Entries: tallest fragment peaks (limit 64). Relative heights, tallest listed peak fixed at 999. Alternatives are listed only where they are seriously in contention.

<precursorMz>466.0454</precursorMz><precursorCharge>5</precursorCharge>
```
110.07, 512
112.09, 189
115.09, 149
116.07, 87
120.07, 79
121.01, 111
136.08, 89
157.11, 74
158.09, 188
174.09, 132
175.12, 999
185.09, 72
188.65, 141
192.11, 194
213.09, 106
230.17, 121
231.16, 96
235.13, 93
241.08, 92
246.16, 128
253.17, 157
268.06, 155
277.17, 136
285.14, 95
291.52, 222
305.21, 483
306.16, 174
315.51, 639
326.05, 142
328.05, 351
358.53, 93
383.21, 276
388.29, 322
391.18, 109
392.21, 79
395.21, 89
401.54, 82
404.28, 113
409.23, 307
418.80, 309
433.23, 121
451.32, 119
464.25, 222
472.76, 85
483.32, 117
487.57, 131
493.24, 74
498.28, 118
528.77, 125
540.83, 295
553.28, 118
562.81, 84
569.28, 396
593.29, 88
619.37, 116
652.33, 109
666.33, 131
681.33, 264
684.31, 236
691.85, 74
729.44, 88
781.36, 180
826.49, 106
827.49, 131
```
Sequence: (tmtpro)-RPRDDEEEEQK(tmtpro)MR, 99%
Modified residues: a TMTpro tag on the N-terminus and a TMTpro tag on K11 | Precursor error: -3.7 ppm | Explained intensity: 37% | Backbone bonds with an ion: 9 of 12 | From protein: Beta-catenin-like protein 1 (CTNNBL1, Q8WYA6) | Residues: 17-29 | Taxon: Homo sapiens | Measured neutral mass: 2325.191 Da | Residues whose order the peaks leave open: P2-D4, Q10-K11
Fragment matches: y1+ at 175.12 | b5+++ at 315.51 | tag ion at 305.21 | b5-NH3++ at 464.25 | R-NH3 immonium at 112.09 | y1-NH3+ at 158.09 | y2+ at 306.16 | b4+++ at 277.17 | b9+++ at 487.57 | b8++ at 666.33 | b6-NH3++ at 528.77 | y5++ at 498.28 | b1++ at 231.16 | b6+++ at 358.53 | b7-NH3++ at 593.29 | b5++ at 472.76 | y6++ at 562.81 | b7+++ at 401.54 | y8++ at 691.85 | y1-H2O+ at 157.11

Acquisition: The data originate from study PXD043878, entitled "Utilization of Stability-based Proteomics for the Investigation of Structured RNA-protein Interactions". The specimen is from Homo sapiens. Conditions of this sample: strain: LNCaP; material: nuclear lysate. The digesting enzyme was trypsin. Instrument: Orbitrap Exploris 480, HCD.